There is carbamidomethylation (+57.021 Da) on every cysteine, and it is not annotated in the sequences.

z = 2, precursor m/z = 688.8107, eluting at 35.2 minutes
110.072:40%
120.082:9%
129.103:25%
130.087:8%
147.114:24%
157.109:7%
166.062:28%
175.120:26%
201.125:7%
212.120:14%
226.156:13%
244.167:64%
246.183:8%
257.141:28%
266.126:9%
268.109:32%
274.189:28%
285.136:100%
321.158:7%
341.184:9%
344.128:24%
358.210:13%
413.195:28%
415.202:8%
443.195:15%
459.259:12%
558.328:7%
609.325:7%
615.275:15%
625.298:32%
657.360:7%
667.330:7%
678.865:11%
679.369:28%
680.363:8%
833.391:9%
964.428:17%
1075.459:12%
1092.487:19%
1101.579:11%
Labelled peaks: 147.114 y1, 244.167 y2, 358.210 y3, 459.259 y4, 558.328 y5, 833.391 y7, 964.428 y8, 1092.487 y9, 615.275 y10(2+), 285.136 b2, 413.195 b3, 129.103 y1-H2O, 130.087 y1-NH3, 226.156 y2-H2O, 341.184 y3-NH3, 1075.459 y9-NH3, 344.128 b5-NH3(2+), 257.141 a2, 201.125 int. VT, 266.126 int. HQ, 110.072 immonium H, 120.082 immonium F
Sequence: FHQMCDVTNPK (0.99)
Modifications: only the fixed ones
Molecular formula: C58H89N17O18S2
Monoisotopic mass: 1375.6013 Da
Error: +4.0 ppm
Matched intensity: 63%
Backbone bonds with an ion: 9 of 10
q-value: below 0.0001
Protein's organism: Candida albicans

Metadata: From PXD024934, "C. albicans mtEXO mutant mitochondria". Species: Candida albicans. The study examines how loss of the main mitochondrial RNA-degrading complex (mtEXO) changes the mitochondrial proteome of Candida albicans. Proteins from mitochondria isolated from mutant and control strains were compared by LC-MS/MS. Experimental condition: material: isolated mitochondria; extract: FASP trypsin digest. The digestion used trypsin. The spectra come from LTQ Orbitrap Elite, and fragmentation was by HCD.